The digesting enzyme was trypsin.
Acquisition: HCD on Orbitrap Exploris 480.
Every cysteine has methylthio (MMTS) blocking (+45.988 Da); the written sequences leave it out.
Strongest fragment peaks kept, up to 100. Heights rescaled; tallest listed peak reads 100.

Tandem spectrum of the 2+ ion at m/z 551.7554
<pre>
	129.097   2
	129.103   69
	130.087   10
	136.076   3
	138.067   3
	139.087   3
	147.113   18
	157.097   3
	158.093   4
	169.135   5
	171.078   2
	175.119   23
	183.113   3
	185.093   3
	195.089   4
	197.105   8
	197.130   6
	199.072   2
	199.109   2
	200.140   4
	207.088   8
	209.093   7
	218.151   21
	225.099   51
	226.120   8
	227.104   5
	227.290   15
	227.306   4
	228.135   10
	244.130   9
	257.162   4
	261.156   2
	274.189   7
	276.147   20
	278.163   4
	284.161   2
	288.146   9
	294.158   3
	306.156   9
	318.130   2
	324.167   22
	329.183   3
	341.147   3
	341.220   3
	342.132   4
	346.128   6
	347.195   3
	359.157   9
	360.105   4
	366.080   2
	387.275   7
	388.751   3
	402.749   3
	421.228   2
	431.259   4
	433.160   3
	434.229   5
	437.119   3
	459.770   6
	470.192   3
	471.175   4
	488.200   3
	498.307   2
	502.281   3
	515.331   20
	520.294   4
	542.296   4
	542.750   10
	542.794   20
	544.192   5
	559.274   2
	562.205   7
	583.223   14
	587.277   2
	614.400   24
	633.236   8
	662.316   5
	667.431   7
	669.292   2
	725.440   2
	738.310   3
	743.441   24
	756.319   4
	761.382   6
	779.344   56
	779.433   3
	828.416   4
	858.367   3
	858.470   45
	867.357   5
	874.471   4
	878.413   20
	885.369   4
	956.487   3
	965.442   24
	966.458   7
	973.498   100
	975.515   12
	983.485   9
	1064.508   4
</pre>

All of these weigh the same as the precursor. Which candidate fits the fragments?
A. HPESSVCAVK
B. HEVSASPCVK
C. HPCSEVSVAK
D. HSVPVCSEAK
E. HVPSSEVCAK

D, namely HSVPVCSEAK.

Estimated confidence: secure
Labelled peaks: 129.103 = y1-H2O, 130.087 = y1-NH3, 147.113 = y1, 197.105 = a2, 200.140 = y2-H2O, 207.088 = b2-H2O, 218.151 = y2, 225.099 = b2, 284.161 = internal SVP, 306.156 = b3-H2O, 324.167 = b3, 329.183 = y3-H2O, 346.128 = internal PVC, 347.195 = y3, 366.080 = internal CSE, 433.160 = internal PVCS, 434.229 = y4, 437.119 = internal CSEA, 502.281 = b5-H2O, 520.294 = b5, 542.750 = p-H2O^2, 562.205 = internal PVCSE, 583.223 = y5, 633.236 = internal PVCSEA, 669.292 = b6, 738.310 = b7-H2O, 756.319 = b7, 779.344 = y7, 867.357 = b8-H2O, 878.413 = y8, 885.369 = b8, 965.442 = y9